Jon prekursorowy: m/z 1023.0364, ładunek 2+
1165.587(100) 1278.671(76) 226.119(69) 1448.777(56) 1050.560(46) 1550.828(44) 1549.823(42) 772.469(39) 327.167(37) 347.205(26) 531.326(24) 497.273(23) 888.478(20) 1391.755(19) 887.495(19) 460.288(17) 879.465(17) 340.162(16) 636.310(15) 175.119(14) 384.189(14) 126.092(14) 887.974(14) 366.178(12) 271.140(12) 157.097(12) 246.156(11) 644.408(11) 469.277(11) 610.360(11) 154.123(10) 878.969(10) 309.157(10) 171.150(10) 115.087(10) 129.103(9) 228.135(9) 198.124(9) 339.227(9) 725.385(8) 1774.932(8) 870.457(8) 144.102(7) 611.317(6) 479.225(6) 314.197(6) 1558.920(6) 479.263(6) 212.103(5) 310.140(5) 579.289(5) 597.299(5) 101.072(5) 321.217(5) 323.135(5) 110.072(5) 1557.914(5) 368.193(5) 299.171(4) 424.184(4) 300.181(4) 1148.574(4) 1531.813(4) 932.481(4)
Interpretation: (+43.01)-LNPQTGLIDYDQLALTAR (prob. 0.80)
Precursor neutral mass: 2044.058 Da
Annotation: y10 at 1165.587 | y11 at 1278.671 | PQ internal at 226.119 | y13 at 1448.777 | y9 at 1050.560 | y14 isotope at 1550.828 | y14 at 1549.823 | y7 at 772.469 | PQT internal at 327.167 | y3 at 347.205 | y5 at 531.326 | PQTGL internal at 497.273 | y16 2+ isotope at 888.478 | y12 at 1391.755 | y8 at 887.495 | y4 at 460.288 | y16-NH3 2+ at 879.465 | NPQ internal at 340.162 | b6-H2O at 636.310 | y1 at 175.119 | PQTG internal at 384.189 | y16 2+ at 887.974 | b2 at 271.140 | b1 at 157.097 | y2 at 246.156 | y6 at 644.408 | PQTGLI internal at 610.360 | y16-H2O 2+ at 878.969 | PQT-H2O internal at 309.157 | a1 at 129.103 | PQ-CO internal at 198.124 | y16 at 1774.932 | b4-NH3 at 479.225 | NP internal at 212.103 | b5-H2O at 579.289 | b5 at 597.299 | imm(Q) at 101.072 | b3 at 368.193 | y14-H2O at 1531.813

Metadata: The sample analysed here came from Mus musculus. Recorded for this sample: strain: NIH3T3; material: cell lysate; extract: biotinylated 20(S)-hydroxycholesterol probe pulldown. Enzyme used for proteolysis: trypsin. Which fragmentation method? HCD.